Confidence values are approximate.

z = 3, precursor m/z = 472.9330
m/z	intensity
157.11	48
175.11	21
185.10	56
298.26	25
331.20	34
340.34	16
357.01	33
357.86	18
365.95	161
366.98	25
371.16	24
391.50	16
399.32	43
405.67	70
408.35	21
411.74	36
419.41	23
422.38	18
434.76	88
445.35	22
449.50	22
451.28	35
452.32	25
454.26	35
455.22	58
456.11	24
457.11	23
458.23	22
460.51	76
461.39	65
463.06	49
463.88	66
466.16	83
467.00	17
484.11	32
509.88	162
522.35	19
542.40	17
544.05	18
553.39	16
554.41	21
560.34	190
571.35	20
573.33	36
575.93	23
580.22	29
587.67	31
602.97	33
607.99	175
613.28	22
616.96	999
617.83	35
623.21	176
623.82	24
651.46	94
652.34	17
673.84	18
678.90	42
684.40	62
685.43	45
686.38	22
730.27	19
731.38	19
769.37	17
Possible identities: {"AILTPNKVEFER": "secure, 99%"}
Modified residues: none
Molecular formula: C64H105N17O19
Matched intensity: 45%
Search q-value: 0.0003
From protein: ATP-dependent (S)-NAD(P)H-hydrate dehydratase (A0A8W8LG65)
Residues: 187-198
Taxon: Magallana gigas
Neutral mass: 1415.777 Da
Order taken from the database: A1-I2, P5-V8, F10-E11
Peak assignments: y10^2+ (616.96) | y9^2+ (560.34) | y10-H2O^2+ (607.99) | y8^2+ (509.88) | b2 (185.10) | b4 (399.32) | y3 (451.28) | y4 (580.22) | b3 (298.26) | y1 (175.11)

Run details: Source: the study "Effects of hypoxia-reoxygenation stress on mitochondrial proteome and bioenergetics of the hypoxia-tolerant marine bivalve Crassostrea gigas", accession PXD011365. Sampled organism(s): Magallana gigas. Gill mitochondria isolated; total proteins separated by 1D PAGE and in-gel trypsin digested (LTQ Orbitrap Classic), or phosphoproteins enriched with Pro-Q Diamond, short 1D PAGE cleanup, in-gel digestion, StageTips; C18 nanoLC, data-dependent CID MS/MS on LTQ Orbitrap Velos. The sample: material: gill mitochondria; extract: phosphoprotein-enriched mitochondrial proteins. Digestion: trypsin. MS2 resolution: low (0.5 m/z tolerance).